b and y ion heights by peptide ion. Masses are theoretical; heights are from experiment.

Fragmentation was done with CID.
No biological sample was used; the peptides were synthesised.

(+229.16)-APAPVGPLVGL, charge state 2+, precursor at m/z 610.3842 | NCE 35
288.192 17 y(3)
469.297 67 b(3)
498.329 33 y(5)
555.350 83 y(6)
665.418 100 b(5)
722.440 50 b(6)
751.471 67 y(8)
932.577 67 b(8)

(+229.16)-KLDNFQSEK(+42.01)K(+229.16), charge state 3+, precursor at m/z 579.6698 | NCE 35
179.636 1 b(1)²⁺
273.694 11 y(2)²⁺
338.216 9 y(3)²⁺
350.713 2 b(4)²⁺
358.265 1 b(1)
376.276 100 y(1)
381.732 49 y(4)²⁺
424.247 38 b(5)²⁺
445.761 24 y(5)²⁺
471.349 14 b(2)
488.277 29 b(6)²⁺
519.295 14 y(6)²⁺
531.793 16 b(7)²⁺
546.381 70 y(2)
586.376 9 b(3)
596.314 30 b(8)²⁺
633.830 2 y(8)²⁺
675.424 35 y(3)
681.367 79 b(9)²⁺
690.372 2 y(9)²⁺
700.419 16 b(4)
762.456 61 y(4)
847.488 22 b(5)
890.514 9 y(5)
975.546 23 b(6)
1062.578 3 b(7)

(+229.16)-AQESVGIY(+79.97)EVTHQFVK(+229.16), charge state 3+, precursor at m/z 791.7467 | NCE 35
301.207 3 b(1)
311.710 4 y(3)²⁺
375.739 4 y(4)²⁺
376.276 100 y(1)
429.266 4 b(2)
444.269 20 y(5)²⁺
475.344 37 y(2)
494.793 13 y(6)²⁺
544.327 8 y(7)²⁺
558.308 17 b(3)
608.848 5 y(8)²⁺
622.413 79 y(3)
645.341 14 b(4)
730.363 20 y(9)²⁺
744.409 43 b(5)
750.471 58 y(4)
786.905 2 y(10)²⁺
801.430 10 b(6)
812.385 19 b(12)²⁺
815.416 28 y(11)²⁺
864.950 6 y(12)²⁺
876.414 65 b(13)²⁺
887.530 25 y(5)
908.466 25 y(13)²⁺
914.514 23 b(7)
949.948 47 b(14)²⁺
972.987 33 y(14)²⁺
988.578 22 y(6)
999.482 61 b(15)²⁺
1087.646 4 y(7)
1157.544 5 b(8)
1216.689 3 y(8)
1286.587 13 b(9)
1385.655 15 b(10)
1486.703 5 b(11)
1623.762 1 b(12)

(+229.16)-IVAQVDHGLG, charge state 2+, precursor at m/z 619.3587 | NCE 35
343.254 3 b(1)
383.204 8 y(4)
442.323 3 b(2)
496.790 43 b(7)²⁺
498.231 4 y(5)
513.360 3 b(3)
525.301 100 b(8)²⁺
581.843 58 b(9)²⁺
597.299 8 y(6)
641.418 7 b(4)
740.487 11 b(5)
796.395 2 y(8)
855.514 33 b(6)
895.463 3 y(9)
992.573 2 b(7)